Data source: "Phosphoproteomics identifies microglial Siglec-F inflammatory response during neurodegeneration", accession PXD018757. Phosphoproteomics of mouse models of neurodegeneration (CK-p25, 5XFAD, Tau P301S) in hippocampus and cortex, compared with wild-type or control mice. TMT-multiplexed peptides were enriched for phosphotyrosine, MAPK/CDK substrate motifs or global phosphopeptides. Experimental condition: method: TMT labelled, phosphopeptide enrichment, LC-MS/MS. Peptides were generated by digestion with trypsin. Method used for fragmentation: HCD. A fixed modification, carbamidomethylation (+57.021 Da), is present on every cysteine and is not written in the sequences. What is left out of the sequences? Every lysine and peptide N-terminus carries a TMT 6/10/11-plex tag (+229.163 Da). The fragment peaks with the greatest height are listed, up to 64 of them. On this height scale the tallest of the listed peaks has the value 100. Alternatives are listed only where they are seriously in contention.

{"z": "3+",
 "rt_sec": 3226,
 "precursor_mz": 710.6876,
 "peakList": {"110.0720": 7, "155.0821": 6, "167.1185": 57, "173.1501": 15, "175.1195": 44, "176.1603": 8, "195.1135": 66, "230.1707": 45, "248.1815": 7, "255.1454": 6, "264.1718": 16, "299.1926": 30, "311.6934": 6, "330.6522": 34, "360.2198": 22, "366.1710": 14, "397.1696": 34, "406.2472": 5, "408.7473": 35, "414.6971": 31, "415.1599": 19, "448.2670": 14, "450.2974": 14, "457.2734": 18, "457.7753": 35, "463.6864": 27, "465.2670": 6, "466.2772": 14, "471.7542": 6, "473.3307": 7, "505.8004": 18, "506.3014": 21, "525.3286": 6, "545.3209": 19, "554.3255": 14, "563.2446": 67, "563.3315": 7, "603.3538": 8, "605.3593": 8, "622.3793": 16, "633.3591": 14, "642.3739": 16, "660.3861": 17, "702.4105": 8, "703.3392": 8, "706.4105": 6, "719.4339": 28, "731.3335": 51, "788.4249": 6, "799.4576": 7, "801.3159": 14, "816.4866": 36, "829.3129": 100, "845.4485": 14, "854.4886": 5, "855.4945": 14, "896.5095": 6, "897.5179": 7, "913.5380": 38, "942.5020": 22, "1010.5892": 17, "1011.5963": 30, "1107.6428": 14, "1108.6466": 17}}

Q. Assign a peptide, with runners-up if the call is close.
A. S[Phospho]PS[Phospho]PAPPPPPPPPPPRR [0.99]

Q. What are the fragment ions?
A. y1+ (175.1195), y4+ (525.3286), y5+ (622.3793), y5++ (311.6934), y6+ (719.4339), y6++ (360.2198), y7+ (816.4866), y7++ (408.7473), y8+ (913.5380), y8++ (457.2734), y9+ (1010.5892), y9++ (505.8004), y10+ (1107.6428), y10++ (554.3255), b1+ (397.1696), b5+ (829.3129), y5-NH3+ (605.3593), y6-NH3+ (702.4105), y7-NH3+ (799.4576), y8-NH3+ (896.5095), b3-H3PO4+ (563.2446), b5-H3PO4+ (731.3335), a5+ (801.3159), int. PP-CO (167.1185), int. PP (195.1135), int. PPPR (448.2670), int. PPPPR (545.3209), int. PPPPPR (642.3739), intact tag (230.1707), y9++ M+1 (506.3014), y8-NH3+ M+1 (897.5179), y10+ M+1 (1108.6466)